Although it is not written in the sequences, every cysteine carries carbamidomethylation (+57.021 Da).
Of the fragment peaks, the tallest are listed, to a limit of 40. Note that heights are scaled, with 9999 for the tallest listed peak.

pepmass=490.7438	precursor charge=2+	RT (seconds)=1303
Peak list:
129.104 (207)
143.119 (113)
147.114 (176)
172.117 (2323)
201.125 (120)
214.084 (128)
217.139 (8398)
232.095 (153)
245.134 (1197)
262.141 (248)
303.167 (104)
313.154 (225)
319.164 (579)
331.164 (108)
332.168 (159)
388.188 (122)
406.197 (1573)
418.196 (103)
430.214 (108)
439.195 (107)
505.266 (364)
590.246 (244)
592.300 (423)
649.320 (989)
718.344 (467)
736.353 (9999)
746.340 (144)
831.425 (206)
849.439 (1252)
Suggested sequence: MISGSVSGDK
Reliability: secure, 99%
Other candidates: none
Mods: none
Formula: C39H69N11O16S
Share of listed intensity explained: 89%
Backbone bonds with an ion: 9 of 9
Protein: Zinc finger protein Pegasus (IKZF5, Q9H5V7)
Location: 28-37
Identified fragments:
736.35	y8
217.14	a2
406.20	y4
849.44	y9
245.13	b2
649.32	y7
319.16	y3
718.34	y8-H2O
592.30	y6
505.27	y5
262.14	y2
129.10	y1-H2O
831.43	y9-H2O
147.11	y1
332.17	b3
232.10	SGS internal
214.08	SGS-H2O internal
388.19	y4-H2O
201.13	IS internal
331.16	SGSV internal

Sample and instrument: Source organism: Homo sapiens. The technique used to fragment the peptides was HCD.